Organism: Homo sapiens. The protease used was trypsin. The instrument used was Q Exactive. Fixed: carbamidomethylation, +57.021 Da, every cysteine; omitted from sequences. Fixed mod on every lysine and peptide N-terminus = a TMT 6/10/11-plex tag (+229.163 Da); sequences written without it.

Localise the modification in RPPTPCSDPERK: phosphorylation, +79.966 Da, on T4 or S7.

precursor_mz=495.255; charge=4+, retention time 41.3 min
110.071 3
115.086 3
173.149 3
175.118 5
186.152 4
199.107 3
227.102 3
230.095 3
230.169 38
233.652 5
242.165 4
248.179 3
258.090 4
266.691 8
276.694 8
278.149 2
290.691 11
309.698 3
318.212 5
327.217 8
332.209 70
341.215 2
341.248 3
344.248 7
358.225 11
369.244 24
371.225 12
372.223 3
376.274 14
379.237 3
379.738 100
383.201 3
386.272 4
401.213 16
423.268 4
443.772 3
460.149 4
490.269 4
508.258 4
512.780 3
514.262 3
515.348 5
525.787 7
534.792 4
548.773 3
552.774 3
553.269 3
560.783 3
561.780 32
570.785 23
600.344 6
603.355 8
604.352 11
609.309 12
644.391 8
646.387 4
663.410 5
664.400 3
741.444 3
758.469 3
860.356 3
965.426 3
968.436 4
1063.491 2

The peptide is RPPT(+79.97)PCSDPERK, with the modification on T4. The ion evidence from y7++ at 560.783 and y8++ at 609.309 matches a modified T4 and not a modification on S7.

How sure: 99%
Ion assignments: int PE-CO (199.107), int PE (227.102), int PC-CO (230.095), whole tag (230.169), b2-NH3++ (233.652), b2++ (242.165), int PC (258.090), y2++ (266.691), b3++ (290.691), b4-H3PO4++ (332.209), y4-NH3++ (371.225), y1+ (376.274), y4++ (379.738), int PER (383.201), b1+ (386.272), int PCSD (460.149), y2-NH3+ (515.348), y7++ (560.783), b8-H3PO4++ (561.780), y8++ (609.309), y3-NH3+ (644.391), b4-H3PO4+ (663.410), y4-NH3+ (741.444), y4+ (758.469)